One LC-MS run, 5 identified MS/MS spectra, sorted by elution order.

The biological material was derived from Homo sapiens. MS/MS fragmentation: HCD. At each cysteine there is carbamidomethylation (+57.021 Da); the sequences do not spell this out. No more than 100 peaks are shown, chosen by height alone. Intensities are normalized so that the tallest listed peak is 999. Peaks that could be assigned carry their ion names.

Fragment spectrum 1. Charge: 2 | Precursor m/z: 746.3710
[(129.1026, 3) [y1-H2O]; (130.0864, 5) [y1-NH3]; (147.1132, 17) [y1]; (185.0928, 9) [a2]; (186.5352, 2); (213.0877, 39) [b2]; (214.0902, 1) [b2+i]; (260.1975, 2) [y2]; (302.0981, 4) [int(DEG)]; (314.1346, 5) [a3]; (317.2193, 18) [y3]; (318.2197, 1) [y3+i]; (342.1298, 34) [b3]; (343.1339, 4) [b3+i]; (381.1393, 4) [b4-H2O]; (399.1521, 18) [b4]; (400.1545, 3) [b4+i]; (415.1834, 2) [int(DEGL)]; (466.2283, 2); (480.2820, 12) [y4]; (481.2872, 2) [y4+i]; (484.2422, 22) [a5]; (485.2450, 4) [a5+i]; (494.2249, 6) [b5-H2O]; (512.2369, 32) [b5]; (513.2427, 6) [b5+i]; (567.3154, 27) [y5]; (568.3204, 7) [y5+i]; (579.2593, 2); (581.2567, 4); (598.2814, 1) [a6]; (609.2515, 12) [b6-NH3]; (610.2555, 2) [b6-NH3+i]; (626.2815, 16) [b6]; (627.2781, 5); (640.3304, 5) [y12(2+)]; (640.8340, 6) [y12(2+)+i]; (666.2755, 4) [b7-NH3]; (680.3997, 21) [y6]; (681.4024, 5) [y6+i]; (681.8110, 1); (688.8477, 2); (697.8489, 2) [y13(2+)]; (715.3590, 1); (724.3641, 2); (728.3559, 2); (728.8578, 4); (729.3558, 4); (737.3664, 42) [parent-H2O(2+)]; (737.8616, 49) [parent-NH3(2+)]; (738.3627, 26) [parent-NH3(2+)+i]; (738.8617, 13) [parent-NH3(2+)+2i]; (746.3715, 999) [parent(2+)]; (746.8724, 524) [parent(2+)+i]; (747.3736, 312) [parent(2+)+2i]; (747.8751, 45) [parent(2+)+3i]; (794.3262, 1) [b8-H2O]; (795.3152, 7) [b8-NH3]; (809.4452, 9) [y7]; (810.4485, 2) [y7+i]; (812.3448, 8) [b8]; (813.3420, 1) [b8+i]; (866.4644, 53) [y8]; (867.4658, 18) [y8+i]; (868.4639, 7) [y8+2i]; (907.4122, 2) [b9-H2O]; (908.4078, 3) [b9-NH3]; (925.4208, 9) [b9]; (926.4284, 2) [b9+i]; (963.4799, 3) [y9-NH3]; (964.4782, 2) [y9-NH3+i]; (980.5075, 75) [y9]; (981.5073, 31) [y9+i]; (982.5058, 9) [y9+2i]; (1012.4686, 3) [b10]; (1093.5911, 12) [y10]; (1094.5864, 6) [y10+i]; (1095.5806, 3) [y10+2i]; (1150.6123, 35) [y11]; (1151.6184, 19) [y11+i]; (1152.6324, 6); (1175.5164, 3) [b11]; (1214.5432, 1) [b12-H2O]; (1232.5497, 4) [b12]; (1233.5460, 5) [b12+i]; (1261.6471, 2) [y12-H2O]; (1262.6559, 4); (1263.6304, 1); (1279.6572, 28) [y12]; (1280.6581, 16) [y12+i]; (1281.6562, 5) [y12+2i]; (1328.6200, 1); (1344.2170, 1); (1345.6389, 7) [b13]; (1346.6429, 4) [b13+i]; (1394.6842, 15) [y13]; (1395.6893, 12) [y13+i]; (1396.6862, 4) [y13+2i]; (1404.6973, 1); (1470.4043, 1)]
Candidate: PDEGLNGEISYGIK
Assignment confidence: 99%
Next best: none in contention
Formula: C65H102N16O24 | Calculated mass: 1490.7253 Da | Order not fixed by the main ion series: none

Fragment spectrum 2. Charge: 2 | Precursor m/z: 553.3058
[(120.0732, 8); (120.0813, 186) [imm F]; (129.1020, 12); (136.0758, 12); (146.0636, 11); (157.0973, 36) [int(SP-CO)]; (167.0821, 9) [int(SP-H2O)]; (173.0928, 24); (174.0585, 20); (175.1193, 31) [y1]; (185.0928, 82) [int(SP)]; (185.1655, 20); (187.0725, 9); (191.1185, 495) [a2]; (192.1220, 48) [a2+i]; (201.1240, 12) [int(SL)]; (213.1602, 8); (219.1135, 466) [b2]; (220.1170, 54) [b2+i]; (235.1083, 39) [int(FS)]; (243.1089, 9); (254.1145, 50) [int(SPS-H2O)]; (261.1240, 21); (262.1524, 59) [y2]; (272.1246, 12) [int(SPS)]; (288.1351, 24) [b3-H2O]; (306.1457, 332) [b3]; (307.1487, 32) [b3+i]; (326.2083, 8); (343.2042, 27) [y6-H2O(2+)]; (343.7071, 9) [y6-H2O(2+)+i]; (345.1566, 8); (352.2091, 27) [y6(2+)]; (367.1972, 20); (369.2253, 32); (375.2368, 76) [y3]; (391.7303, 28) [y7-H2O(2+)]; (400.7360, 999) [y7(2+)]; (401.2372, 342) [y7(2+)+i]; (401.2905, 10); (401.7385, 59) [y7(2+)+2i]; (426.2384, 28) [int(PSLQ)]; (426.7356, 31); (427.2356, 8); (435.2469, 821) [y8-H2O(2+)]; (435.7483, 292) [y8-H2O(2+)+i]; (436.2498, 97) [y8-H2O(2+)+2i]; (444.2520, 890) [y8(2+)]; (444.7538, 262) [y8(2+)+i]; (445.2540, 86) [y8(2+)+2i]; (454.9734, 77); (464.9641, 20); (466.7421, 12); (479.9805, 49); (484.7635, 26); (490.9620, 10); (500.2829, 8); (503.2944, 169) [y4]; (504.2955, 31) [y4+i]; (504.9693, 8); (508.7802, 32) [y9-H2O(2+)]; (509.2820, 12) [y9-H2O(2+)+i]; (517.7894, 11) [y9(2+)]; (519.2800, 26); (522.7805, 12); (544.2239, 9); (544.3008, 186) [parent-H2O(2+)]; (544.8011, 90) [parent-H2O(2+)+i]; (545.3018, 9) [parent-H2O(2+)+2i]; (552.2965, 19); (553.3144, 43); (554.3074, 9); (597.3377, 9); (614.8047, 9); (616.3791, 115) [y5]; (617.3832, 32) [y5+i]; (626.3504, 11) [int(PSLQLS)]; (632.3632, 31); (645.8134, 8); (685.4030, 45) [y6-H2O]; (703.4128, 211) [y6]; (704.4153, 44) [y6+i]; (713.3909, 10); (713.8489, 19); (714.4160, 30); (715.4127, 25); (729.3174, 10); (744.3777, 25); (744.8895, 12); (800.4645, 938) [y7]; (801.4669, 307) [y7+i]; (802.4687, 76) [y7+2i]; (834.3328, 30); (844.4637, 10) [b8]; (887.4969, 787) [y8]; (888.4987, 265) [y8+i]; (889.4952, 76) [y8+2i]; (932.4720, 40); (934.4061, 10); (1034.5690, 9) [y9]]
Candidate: AFSPSLQLSR
Assignment confidence: 99%
Next best: none in contention
Formula: C49H80N14O15 | Calculated mass: 1104.5928 Da | Order not fixed by the main ion series: none

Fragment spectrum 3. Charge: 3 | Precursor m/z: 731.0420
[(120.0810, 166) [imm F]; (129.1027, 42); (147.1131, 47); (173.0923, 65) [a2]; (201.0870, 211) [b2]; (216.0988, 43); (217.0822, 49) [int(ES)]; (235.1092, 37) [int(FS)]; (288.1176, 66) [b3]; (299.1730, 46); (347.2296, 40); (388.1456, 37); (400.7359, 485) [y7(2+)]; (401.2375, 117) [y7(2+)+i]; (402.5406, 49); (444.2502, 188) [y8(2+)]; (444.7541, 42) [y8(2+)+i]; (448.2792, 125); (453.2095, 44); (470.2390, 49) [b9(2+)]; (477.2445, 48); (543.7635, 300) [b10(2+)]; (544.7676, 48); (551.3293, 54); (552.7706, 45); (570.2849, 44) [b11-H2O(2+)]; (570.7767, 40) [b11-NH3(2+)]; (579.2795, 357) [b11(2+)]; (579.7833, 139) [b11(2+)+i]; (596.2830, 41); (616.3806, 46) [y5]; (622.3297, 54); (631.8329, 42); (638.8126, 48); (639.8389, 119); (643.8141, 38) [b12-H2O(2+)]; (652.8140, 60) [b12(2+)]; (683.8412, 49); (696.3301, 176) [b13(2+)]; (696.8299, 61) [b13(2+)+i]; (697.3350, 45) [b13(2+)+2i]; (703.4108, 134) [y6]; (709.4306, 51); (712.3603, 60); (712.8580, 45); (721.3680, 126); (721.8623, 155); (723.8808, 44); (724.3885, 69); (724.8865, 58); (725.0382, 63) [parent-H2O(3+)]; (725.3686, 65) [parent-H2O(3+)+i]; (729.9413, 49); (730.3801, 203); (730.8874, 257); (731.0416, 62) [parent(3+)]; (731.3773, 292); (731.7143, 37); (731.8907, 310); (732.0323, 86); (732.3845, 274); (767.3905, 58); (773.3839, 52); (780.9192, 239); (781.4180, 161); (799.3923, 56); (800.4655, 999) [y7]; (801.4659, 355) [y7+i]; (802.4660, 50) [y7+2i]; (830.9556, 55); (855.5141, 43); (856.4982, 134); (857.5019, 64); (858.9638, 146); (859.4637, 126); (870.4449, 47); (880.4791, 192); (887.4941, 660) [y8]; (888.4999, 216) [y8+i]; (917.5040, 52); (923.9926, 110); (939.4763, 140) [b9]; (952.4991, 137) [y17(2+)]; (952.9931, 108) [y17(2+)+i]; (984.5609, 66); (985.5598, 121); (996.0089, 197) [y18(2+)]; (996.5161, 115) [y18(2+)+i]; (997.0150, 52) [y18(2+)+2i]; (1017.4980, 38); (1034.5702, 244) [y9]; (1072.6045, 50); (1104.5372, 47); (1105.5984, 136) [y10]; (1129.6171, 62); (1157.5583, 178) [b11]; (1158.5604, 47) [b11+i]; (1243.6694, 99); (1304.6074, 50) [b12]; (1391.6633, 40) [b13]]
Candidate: AESPPKTDLM[+15.9949]AFSPSLQLSR
Assignment confidence: 99%
Next best: none in contention
Formula: C95H155N25O32S | Calculated mass: 2190.0991 Da | Order not fixed by the main ion series: A1-E2, P4-L9, L16-R20

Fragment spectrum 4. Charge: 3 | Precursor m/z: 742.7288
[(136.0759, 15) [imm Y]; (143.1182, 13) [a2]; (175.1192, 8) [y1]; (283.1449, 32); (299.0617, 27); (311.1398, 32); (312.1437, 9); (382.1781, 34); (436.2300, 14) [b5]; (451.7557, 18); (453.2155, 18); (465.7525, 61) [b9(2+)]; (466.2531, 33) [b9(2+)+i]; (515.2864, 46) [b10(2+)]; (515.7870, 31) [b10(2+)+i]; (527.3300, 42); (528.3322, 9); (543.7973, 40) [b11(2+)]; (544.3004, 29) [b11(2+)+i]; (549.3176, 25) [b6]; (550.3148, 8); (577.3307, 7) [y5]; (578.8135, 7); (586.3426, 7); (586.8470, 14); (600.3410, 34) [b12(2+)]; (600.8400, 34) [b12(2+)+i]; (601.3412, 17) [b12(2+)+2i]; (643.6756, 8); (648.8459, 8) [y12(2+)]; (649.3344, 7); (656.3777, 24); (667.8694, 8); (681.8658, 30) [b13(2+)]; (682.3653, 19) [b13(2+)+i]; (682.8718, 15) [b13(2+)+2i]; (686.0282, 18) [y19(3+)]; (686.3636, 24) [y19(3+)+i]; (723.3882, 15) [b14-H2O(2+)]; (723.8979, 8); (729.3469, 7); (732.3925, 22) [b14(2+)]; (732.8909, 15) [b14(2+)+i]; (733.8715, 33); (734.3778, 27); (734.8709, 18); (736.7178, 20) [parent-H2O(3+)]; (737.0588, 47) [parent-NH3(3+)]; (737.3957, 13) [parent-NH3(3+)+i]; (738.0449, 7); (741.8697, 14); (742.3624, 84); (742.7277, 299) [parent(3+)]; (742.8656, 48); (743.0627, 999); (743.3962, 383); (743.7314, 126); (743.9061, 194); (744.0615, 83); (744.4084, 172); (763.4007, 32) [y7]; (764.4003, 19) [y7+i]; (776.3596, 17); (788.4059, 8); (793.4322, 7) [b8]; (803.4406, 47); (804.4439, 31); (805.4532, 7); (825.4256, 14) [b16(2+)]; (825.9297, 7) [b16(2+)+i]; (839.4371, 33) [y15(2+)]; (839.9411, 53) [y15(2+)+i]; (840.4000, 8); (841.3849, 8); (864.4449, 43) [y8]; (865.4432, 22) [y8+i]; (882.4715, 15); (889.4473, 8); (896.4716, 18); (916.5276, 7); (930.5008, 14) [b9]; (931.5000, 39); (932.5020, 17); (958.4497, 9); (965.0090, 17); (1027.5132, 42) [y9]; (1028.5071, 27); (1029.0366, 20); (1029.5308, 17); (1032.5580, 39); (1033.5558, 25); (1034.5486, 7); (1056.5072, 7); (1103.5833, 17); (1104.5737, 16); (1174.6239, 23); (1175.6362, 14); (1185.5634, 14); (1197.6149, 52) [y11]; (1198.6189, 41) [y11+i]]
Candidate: AVGAHIPFHVGLYTGEISTTR
Assignment confidence: 99%
Next best: none in contention
Formula: C101H156N28O29 | Calculated mass: 2225.1593 Da | Order not fixed by the main ion series: A1-V2, G3-H5, P7-F8, G15-E16, I17-T20

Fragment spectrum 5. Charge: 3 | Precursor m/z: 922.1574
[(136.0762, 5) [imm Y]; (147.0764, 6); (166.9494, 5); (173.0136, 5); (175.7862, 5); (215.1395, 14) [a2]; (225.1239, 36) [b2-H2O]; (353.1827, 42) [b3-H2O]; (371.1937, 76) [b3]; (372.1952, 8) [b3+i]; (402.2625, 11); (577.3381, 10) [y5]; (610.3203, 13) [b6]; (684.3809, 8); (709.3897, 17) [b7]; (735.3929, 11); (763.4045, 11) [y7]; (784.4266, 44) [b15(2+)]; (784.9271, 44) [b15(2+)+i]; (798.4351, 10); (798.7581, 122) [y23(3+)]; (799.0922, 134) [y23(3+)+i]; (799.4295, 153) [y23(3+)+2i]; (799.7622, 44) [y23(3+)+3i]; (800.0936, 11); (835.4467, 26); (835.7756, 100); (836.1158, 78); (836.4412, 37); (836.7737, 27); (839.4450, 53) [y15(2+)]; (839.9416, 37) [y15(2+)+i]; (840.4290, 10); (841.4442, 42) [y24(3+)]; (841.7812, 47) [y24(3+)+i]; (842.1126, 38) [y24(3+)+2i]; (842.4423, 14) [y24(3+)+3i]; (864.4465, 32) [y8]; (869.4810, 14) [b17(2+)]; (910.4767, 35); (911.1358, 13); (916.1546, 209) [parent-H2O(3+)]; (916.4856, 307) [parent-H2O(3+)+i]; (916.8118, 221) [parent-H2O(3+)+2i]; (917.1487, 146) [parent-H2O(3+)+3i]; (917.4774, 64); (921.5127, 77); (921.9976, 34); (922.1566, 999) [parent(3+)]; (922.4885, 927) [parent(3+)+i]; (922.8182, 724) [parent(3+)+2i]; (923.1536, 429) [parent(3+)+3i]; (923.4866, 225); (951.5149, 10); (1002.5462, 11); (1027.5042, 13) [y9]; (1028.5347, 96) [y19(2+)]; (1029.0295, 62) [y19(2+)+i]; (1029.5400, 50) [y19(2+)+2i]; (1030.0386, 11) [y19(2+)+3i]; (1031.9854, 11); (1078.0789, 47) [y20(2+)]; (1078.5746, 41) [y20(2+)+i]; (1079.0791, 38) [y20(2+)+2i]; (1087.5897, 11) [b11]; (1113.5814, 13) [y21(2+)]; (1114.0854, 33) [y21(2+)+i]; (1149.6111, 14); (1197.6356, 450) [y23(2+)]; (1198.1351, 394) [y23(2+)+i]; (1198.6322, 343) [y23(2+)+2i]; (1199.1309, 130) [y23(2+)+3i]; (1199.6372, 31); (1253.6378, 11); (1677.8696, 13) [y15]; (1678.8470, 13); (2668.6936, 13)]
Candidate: ELQPAAVGAHIPFHVGLYTGEISTTR
Assignment confidence: 90%
Next best: none in contention
Formula: C125H194N34O37 | Calculated mass: 2763.4344 Da | Order not fixed by the main ion series: E1-L2, P4-A5, G8-I11, P12-V15, G16-L17, G20-E21, I22-R26